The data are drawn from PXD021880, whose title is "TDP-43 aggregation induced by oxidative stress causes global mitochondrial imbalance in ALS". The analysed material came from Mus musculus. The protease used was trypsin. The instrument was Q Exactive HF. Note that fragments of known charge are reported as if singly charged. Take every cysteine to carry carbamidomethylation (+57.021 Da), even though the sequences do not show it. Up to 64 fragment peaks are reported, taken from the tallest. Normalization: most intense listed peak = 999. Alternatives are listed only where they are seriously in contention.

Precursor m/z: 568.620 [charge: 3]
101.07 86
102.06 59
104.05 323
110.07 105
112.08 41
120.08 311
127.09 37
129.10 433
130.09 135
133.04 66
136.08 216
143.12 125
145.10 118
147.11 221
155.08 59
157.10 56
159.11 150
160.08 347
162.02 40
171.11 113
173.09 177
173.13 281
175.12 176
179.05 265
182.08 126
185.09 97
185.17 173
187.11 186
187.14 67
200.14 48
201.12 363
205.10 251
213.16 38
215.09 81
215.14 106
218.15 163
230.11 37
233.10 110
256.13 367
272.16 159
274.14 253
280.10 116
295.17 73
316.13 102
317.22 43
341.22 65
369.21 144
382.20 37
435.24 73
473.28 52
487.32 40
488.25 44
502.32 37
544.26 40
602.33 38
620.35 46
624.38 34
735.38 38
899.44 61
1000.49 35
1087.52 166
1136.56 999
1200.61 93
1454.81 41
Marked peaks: {"147.11": "y1 +K", "218.15": "y2 +A", "317.22": "y3 +V", "159.11": "y3 2+", "487.32": "y5 +GI", "624.38": "y6 +H", "899.44": "y8 +CD", "1000.49": "y9 +T", "1087.52": "y10 +S", "544.26": "y10 2+", "1200.61": "y11 +I", "233.10": "b2 +MT", "129.10": "y1-H2O", "130.09": "y1-NH3", "200.14": "y2-H2O", "201.12": "y2-NH3", "215.09": "b2-H2O", "316.13": "b3-H2O", "205.10": "a2", "256.13": "int(TTA-H2O)", "272.16": "int(TAV)", "274.14": "int(TTA)", "341.22": "int(GIVA)", "104.05": "Imm-M", "110.07": "Imm-H", "133.04": "Imm-C(cam)"}
First choice: MTTAVISTCDHGIVAK
How sure: 0.99
Could also be: -
Chemical formula: C71H122N20O24S2
Calculated monoisotopic mass: 1702.8382 Da
Intensity explained: 43%
Protein's organism: Mus musculus
Observed mass: 1702.838 Da
Termini: one end was not made by the enzyme
Order not fixed by the main ion series: M1-T2, T3-V5, C9-D10, G12-I13